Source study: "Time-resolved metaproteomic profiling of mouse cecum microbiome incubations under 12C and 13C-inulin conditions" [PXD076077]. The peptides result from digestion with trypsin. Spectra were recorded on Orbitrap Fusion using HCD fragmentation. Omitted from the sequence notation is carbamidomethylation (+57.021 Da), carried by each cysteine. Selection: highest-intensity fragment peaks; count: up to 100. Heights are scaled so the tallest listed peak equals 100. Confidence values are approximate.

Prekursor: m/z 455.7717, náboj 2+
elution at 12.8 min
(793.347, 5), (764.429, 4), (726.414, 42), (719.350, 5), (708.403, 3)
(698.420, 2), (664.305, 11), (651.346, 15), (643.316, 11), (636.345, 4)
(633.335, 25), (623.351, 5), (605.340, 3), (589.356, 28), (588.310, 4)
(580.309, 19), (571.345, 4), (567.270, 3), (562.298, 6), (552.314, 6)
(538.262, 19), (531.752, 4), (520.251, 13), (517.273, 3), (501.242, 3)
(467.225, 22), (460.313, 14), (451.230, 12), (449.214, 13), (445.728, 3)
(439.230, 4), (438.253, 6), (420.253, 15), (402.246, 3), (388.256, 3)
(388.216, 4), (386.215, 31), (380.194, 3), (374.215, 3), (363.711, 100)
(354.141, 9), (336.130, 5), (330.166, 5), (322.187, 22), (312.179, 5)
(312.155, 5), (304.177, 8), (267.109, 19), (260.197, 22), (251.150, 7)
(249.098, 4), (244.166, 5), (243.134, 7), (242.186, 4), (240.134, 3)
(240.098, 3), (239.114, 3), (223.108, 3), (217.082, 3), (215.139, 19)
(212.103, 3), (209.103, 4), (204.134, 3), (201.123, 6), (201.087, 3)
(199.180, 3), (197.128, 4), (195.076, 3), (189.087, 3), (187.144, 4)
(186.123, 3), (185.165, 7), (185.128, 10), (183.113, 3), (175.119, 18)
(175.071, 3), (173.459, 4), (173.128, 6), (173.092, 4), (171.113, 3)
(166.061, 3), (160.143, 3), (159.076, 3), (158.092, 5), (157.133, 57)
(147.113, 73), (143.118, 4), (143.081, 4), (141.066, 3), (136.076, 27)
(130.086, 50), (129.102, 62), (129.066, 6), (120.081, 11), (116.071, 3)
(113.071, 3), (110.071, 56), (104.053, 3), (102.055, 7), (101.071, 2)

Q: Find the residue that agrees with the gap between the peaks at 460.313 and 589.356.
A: Difference 129.043, in line with glutamate (E) (residue mass 129.043).

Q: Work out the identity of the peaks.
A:
| m/z | ion |
|---|---|
| 147.113 | y1 +K |
| 260.197 | y2 +I |
| 460.313 | y4 +SI |
| 589.356 | y5 +E |
| 726.414 | y6 +H |
| 363.711 | y6++ |
| 420.253 | y7++ +L |
| 185.128 | b2 +AL |
| 322.187 | b3 +H |
| 451.230 | b4 +E |
| 538.262 | b5 +S |
| 651.346 | b6 +I |
| 764.429 | b7 +I |
| 129.102 | y1-H2O |
| 130.086 | y1-NH3 |
| 242.186 | y2-H2O |
| 571.345 | y5-H2O |
| 708.403 | y6-H2O |
| 304.177 | b3-H2O |
| 520.251 | b5-H2O |
| 633.335 | b6-H2O |
| 157.133 | a2 |
| 623.351 | a6 |
| 173.128 | internal SI-CO |
| 183.113 | internal SI-H2O |
| 189.087 | internal ES-CO |
| 201.123 | internal SI |
| 217.082 | internal ES |
| 239.114 | internal HE-CO |
| 249.098 | internal HE-H2O |
| 251.150 | internal LH |
| 267.109 | internal HE |
| 312.155 | internal ESI-H2O |
| 330.166 | internal ESI |
| 336.130 | internal HES-H2O |
| 354.141 | internal HES |
| 380.194 | internal LHE |
| 467.225 | internal LHES |
| 102.055 | imm E |
| 110.071 | imm H |

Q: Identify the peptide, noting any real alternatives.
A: ALHESIIK [confident, 99%]

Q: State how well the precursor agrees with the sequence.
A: Theoretical m/z 455.7715; mass error +0.5 ppm.